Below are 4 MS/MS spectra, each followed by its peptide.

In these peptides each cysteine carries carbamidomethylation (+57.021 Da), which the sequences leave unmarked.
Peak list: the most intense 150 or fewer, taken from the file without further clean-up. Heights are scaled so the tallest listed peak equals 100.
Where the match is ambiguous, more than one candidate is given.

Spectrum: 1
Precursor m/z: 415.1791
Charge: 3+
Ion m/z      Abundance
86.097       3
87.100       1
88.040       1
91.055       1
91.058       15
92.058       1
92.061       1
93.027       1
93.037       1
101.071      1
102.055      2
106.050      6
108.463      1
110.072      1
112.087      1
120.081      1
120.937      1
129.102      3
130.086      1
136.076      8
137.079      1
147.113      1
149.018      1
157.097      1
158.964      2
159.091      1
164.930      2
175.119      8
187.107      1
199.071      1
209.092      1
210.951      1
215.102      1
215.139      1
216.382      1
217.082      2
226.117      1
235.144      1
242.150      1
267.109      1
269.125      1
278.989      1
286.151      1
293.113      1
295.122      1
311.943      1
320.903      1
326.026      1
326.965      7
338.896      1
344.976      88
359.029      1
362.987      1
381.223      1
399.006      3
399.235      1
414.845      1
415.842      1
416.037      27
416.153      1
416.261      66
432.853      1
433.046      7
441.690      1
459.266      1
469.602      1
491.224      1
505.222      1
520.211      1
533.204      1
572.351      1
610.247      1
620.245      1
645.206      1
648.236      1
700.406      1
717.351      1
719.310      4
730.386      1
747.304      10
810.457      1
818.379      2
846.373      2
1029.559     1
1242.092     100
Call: VDEHEHVYES (strong)
PTMs: none
Monoisotopic mass: 1242.5153 Da
Intensity explained: 10%
Cleavages seen: 6 of 9
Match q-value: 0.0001
Taxon: Candidatus Nitrosocaldus
Ion assignments: 88.04 y1-H2O | 102.06 Imm-E | 106.05 y1 | 110.07 Imm-H | 136.08 Imm-Y | 137.08 Imm-Y M+1 | 187.11 a2 | 215.10 b2 | 217.08 y2-H2O | 441.69 y7-H2O^2 | 505.22 b8^2 | 610.25 b5 | 719.31 a6 | 747.30 b6 | 818.38 a7 | 846.37 b7

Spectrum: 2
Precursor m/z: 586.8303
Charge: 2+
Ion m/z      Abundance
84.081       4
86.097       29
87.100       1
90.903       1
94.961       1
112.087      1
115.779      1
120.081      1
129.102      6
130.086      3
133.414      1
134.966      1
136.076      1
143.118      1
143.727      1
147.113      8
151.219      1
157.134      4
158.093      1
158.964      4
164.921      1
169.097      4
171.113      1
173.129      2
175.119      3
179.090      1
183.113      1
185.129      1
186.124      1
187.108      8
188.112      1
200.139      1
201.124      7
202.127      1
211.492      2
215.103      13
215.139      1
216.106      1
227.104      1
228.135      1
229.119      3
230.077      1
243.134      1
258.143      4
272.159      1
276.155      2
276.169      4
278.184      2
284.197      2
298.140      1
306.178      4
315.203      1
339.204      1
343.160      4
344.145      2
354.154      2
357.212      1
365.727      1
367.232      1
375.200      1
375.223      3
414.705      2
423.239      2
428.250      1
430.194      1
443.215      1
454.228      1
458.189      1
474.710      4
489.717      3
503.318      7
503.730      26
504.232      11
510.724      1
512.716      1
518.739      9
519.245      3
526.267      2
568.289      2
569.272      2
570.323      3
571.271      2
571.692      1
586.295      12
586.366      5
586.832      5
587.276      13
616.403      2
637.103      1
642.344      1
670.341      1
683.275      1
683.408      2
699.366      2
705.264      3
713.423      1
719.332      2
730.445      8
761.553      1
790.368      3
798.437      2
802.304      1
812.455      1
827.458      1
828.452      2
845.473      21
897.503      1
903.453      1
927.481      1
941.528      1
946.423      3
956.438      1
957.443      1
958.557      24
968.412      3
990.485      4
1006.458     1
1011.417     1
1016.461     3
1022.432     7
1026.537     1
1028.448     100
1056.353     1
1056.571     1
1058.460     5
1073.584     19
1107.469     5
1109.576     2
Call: VDIDNIKVEK (very strong)
PTMs: none
Monoisotopic mass: 1171.6449 Da
Intensity explained: 37%
Cleavages seen: 9 of 9
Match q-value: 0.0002
Taxon: Candidatus Nitrosocaldus
Ion assignments: 84.08 Imm-K-NH3 | 86.10 Imm-L/I | 87.10 Imm-L/I M+1 | 129.10 y1-H2O | 130.09 y1-NH3 | 147.11 y1 | 187.11 a2 | 188.11 a2 M+1 | 215.10 b2 | 216.11 b2 M+1 | 258.14 y2-H2O | 276.16 y2 | 343.16 internal IDN | 344.15 internal DID | 357.21 y3-H2O | 365.73 y6^2 | 375.22 y3 | 423.24 y7^2 | 443.22 b4 | 458.19 internal DIDN | 503.32 y4 | 586.83 parent^2 | 616.40 y5 | 642.34 a6 | 670.34 b6 | 713.42 y6-NH3 | 730.45 y6 | 798.44 b7 | 827.46 y7-H2O | 828.45 y7-NH3 | 845.47 y7 | 897.50 b8 | 941.53 y8-NH3 | 958.56 y8 | 1026.54 b9 | 1073.58 y9

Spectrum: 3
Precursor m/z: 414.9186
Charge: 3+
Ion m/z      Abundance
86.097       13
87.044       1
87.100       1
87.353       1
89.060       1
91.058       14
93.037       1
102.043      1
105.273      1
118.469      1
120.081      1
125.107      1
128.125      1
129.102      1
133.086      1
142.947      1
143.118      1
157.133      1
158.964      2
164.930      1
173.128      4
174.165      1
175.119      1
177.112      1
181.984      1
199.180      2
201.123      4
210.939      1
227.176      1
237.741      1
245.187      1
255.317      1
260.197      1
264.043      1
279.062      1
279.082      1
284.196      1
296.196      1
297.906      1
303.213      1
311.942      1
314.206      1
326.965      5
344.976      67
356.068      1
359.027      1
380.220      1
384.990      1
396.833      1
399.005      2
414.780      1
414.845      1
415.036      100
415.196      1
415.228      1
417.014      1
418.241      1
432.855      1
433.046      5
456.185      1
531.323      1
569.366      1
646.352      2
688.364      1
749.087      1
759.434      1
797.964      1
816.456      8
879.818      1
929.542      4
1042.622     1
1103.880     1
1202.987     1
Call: LSLLGLDIDRK (very strong)
PTMs: none
Monoisotopic mass: 1241.7343 Da
Intensity explained: 16%
Cleavages seen: 8 of 10
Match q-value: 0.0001
Taxon: Candidatus Nitrosocaldus
Ion assignments: 86.10 Imm-L/I | 87.10 Imm-L/I M+1 | 129.10 y1-H2O | 173.13 a2 | 201.12 b2 | 284.20 internal LLG | 296.20 b3-H2O | 303.21 y2 | 314.21 b3 | 380.22 y6^2 | 418.24 y3 | 531.32 y4 | 646.35 y5 | 759.43 y6 | 816.46 y7 | 929.54 y8 | 1042.62 y9

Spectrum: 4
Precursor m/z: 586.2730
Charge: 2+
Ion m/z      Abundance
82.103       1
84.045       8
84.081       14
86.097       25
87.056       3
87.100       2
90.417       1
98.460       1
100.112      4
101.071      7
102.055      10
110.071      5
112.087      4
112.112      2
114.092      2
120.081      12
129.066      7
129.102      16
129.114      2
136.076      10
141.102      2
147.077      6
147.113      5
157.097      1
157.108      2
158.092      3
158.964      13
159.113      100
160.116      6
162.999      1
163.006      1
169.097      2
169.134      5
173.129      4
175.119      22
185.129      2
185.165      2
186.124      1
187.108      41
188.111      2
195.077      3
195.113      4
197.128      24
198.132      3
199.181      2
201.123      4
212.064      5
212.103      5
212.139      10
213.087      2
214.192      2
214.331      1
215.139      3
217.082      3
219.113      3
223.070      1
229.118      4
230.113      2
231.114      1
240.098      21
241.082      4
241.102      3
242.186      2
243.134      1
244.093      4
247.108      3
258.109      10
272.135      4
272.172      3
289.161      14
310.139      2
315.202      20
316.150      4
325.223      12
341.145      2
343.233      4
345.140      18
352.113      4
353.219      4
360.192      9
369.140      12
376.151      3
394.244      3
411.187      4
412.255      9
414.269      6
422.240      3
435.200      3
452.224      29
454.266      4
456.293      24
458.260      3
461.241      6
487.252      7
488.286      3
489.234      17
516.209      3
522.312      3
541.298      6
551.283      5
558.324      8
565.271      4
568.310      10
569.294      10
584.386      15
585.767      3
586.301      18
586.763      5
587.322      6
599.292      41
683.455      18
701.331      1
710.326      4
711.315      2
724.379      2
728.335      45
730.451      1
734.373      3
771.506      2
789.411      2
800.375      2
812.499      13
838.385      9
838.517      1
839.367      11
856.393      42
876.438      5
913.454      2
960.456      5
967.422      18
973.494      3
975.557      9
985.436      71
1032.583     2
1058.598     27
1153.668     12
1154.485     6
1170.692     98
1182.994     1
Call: SVEQEFYNR (very strong)
PTMs: none
Monoisotopic mass: 1170.5306 Da
Intensity explained: 45%
Cleavages seen: 7 of 8
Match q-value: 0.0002
Taxon: Candidatus Nitrosocaldus
Ion assignments: 84.05 Imm-E-H2O | 87.06 Imm-N | 101.07 Imm-Q | 102.06 Imm-E | 112.09 Imm-R-NH3 | 120.08 Imm-F | 129.11 Imm-R | 136.08 Imm-Y | 157.11 y1-H2O | 158.09 y1-NH3 | 159.11 a2 | 160.12 a2 M+1 | 169.10 b2-H2O | 175.12 y1 | 187.11 b2 | 188.11 b2 M+1 | 201.12 internal VE-CO | 229.12 internal VE | 230.11 internal EQ-CO | 240.10 internal EQ-H2O | 241.10 internal EQ-H2O M+1 | 258.11 internal EQ | 272.14 y2-NH3 | 289.16 y2 | 316.15 b3 | 435.20 y3-NH3 | 452.22 y3 | 599.29 y4 | 710.33 y5-H2O | 711.32 y5-NH3 | 728.34 y5 | 838.39 y6-H2O | 839.37 y6-NH3 | 856.39 y6 | 967.42 y7-H2O | 985.44 y7

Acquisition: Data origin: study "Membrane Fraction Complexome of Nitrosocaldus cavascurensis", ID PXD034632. The sample was sourced from Candidatus Nitrosocaldus cavascurensis. Digest: trypsin. Instrument = Q Exactive HF. Note that fragments of known charge are reported as if singly charged.